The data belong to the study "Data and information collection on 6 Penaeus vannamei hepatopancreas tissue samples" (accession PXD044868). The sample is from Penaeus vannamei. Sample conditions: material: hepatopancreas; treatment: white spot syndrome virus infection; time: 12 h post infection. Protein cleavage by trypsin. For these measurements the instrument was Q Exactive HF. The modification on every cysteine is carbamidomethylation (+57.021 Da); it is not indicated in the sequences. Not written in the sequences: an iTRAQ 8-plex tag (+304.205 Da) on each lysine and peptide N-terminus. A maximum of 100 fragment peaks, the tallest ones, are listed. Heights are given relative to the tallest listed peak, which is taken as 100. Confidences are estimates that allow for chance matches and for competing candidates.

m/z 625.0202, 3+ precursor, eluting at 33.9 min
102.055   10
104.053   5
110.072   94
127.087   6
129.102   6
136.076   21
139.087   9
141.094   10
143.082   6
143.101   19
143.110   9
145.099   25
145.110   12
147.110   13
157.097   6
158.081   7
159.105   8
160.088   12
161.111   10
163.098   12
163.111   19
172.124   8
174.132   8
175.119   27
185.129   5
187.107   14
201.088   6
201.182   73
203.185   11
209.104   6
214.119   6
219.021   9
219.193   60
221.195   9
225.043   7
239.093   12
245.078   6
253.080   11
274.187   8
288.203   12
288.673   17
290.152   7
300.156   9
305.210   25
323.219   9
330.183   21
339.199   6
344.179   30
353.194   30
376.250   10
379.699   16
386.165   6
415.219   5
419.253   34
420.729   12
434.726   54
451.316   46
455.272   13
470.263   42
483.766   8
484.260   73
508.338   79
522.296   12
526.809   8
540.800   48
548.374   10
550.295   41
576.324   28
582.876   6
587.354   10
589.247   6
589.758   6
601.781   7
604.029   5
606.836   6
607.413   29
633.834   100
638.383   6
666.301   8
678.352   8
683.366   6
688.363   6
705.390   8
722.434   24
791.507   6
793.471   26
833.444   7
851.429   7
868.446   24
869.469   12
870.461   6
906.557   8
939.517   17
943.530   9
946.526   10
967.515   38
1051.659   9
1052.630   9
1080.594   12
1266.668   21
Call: RDEYVLADVGK
Confidence: 90%
Chemical formula: C69[13C]14H137N21[15N]2O25
Calculated mass: 1872.0566 Da
Explained intensity: 43%
Bonds covered: 9 of 10
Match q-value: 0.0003
Identified fragments: 102.055 = immonium E, 136.076 = immonium Y, 288.673 = b2^2, 300.156 = internal LAD, 305.210 = cleaved tag, 353.194 = b3^2, 434.726 = b4^2, 451.316 = y1, 484.260 = b5^2, 508.338 = y2, 540.800 = b6^2, 576.324 = b7^2, 607.413 = y3, 633.834 = b8^2, 683.366 = b9^2, 688.363 = b3-NH3, 705.390 = b3, 722.434 = y4, 793.471 = y5, 851.429 = b4-NH3, 868.446 = b4, 906.557 = y6, 939.517 = a5, 967.515 = b5, 1080.594 = b6, 1266.668 = b8